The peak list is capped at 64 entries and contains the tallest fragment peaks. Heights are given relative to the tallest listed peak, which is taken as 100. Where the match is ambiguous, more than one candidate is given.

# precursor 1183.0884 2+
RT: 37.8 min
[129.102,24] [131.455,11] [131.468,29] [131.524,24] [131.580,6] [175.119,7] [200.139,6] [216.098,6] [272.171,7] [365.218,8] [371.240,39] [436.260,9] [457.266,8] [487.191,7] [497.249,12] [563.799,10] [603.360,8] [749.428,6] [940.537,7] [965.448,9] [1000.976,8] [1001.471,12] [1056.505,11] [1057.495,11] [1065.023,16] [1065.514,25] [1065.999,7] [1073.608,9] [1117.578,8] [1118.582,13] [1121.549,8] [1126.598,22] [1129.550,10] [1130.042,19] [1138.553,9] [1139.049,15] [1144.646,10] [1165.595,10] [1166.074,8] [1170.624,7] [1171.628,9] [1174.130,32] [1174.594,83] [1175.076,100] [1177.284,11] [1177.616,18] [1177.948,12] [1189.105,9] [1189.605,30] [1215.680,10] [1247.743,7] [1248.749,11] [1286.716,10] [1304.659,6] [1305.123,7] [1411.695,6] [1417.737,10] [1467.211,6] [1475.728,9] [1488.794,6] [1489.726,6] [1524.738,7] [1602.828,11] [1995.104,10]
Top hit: AWNDYINAMAAAGTLQAGGVSRK
Confidence: probable
Monoisotopic mass: 2364.1645 Da | Explained intensity: 23% | Bonds covered: 9 of 22 | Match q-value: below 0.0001 | Organism: Akkermansia muciniphila
Ions assigned: y1-H2O 129.102; b4 487.191; y6 603.360; y11 1073.608; y22-H2O^2+ 1138.553; y22-NH3^2+ 1139.049; y12 1144.646; precursor-NH3^2+ 1174.594; y13 1215.680; y14 1286.716; y15 1417.737; y16 1488.794; y17 1602.828

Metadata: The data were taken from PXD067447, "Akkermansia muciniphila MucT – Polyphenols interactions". Species sampled: Akkermansia muciniphila ATCC BAA-835. Sample details: strain: MucT (ATCC BAA-835); material: cells; medium: basal medium; treatment: vehicle control; time: 21 h. Digestion enzyme: trypsin. For these measurements the instrument was Orbitrap Exploris 480 and fragmentation was done by HCD.